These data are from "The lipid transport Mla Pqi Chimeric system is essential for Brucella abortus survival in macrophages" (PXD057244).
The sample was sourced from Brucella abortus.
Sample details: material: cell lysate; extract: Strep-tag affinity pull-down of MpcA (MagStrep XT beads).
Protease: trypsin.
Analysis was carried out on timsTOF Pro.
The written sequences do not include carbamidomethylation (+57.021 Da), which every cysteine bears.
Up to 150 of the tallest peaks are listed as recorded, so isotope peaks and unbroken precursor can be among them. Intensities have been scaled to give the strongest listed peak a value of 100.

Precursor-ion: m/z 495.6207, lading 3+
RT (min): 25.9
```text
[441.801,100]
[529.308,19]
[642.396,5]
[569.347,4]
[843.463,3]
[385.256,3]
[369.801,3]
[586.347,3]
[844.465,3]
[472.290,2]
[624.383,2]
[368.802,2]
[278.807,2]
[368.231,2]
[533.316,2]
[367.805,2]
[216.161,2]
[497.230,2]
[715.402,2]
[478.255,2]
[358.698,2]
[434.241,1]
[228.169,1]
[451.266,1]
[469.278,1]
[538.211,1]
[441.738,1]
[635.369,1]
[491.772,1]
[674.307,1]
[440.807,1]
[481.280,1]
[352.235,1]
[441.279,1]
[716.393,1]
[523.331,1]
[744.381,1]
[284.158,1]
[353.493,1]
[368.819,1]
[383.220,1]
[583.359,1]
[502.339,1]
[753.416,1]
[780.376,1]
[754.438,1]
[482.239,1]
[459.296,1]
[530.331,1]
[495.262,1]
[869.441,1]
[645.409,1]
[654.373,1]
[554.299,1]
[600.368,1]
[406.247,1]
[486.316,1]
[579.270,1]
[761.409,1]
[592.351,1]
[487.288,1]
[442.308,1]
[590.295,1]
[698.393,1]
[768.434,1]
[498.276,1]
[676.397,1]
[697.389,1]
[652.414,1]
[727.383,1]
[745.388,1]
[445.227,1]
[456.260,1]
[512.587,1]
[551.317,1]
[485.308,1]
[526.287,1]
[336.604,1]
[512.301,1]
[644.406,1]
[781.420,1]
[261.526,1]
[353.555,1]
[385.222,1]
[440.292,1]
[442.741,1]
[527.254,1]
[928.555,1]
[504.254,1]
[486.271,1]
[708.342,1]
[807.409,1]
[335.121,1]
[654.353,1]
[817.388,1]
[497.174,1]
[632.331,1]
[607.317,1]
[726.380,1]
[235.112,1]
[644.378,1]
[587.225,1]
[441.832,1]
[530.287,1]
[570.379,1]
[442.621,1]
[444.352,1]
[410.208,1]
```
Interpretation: GKTVTVEQIGSPIR
Est. probability: 0.90
Also possible: none
Matched intensity: 20%; Bonds covered: 6 of 13; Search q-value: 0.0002; Protein match: Large ribosomal subunit protein uL30 (rpmD, Q57CS6); Position in protein: 6-19; Measured neutral mass: 1483.840 Da
Assigned peaks: {"368.231": "b4-H2O", "385.256": "y3", "441.738": "y8-NH3++", "459.296": "a5", "469.278": "b5-H2O", "472.290": "y4", "487.288": "b5", "498.276": "b10-H2O++", "529.308": "y5", "624.383": "y6-H2O", "642.396": "y6", "697.389": "b7-H2O", "715.402": "b7", "753.416": "y7-NH3", "843.463": "b8", "844.465": "b8 13C"}